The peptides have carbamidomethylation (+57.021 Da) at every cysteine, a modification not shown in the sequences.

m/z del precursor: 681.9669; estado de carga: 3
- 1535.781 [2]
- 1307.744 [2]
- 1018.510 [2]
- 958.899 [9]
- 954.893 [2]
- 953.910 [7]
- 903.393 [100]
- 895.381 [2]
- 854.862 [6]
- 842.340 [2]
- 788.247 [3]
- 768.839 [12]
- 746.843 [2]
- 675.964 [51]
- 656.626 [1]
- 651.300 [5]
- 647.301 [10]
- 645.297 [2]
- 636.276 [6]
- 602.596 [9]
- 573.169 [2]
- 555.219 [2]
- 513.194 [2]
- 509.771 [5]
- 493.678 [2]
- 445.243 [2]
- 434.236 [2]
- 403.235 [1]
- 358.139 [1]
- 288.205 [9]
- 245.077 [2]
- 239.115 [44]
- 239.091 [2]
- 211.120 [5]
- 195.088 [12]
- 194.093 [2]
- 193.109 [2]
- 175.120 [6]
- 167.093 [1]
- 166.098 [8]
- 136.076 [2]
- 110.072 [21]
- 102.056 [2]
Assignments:
mz,ion
175.120,y_1
434.236,y_4
445.243,y_8^2
509.771,y_9^2
647.301,y_11^2
768.839,y_13^2
854.862,y_15^2
903.393,y_16^2
602.596,y_16^3
953.910,y_17^2
239.115,b_2
636.276,b_6
211.120,a_2
675.964,precursor-H2O^3
245.077,internal DE
513.194,internal PGDQD
102.056,imm. E
110.072,imm. H
Plausible peptides:
1. HTPGDQDCDELGRETGTR 99%
Chemical formula: C79H126N28O34S | Error: +3.8 ppm | Matched intensity: 78% | Bond coverage: 10 of 17 | Protein match: Chromosome transmission fidelity protein 8 homolog (CHTF8, P0CG13) | Neutral mass: 2042.879 Da | Residues the ladder does not order: G4-D5, C8-D9, L11-E14, T15-T17

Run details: The sample comes from Homo sapiens. Sample conditions: material: colorectal tissue, microdissected cells (FFPE); clinical group: adenoma. Digestion was done with trypsin. Fragmented using HCD.